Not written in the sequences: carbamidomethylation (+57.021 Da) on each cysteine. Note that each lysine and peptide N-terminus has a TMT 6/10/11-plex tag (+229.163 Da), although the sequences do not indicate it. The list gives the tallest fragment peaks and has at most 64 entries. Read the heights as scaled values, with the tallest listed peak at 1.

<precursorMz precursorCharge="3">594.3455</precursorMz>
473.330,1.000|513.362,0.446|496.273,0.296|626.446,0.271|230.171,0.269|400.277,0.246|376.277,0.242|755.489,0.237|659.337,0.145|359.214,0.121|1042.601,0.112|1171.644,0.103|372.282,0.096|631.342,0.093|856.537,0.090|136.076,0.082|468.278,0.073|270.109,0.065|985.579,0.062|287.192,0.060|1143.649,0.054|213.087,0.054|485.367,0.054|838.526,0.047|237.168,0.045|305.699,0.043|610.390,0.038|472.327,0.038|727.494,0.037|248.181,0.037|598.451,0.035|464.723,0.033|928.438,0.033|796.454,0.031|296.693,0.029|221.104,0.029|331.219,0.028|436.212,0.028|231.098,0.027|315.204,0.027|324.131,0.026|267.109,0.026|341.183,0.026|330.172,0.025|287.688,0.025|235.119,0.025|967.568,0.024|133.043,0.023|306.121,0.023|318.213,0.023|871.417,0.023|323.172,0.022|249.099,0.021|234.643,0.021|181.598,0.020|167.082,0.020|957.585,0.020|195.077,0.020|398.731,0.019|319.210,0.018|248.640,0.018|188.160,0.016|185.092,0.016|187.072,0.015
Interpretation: GIIIETEGEHPK
ID confidence: very high, 99%
Precursor error: +0.6 ppm; Intensity explained: 73%; Cleavages seen: 11 of 11; From protein: Sodium/calcium exchanger 3 (Slc8a3, P70549); Taxon: Rattus norvegicus; Precursor neutral mass: 1780.015 Da; Residues the ladder does not order: none
Annotation: int. EG 187.07, int. ET-18 213.09, cleaved tag 230.17, int. ET 231.10, int. HP 235.12, y2^2 237.17, int. EH-18 249.10, int. EH 267.11, b1 287.19, y3^2 305.70, int. GEH-18 306.12, int. GEH 324.13, a2 372.28, y1 376.28, y5^2 398.73, b2 400.28, y2 473.33, a3 485.37, b3 513.36, a4 598.45, y3 610.39, b4 626.45, a5 727.49, b5 755.49, y5 796.45, b6-18 838.53, b6 856.54, a7 957.59, b7-18 967.57, b7 985.58, b8 1042.60, a9 1143.65, b9 1171.64

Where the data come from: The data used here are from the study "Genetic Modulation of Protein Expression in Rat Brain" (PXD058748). Sample organism: Rattus norvegicus. Sample details: material: whole brain. Digestion: trypsin. Mass spectrometer: Orbitrap Fusion. Fragmentation method: HCD.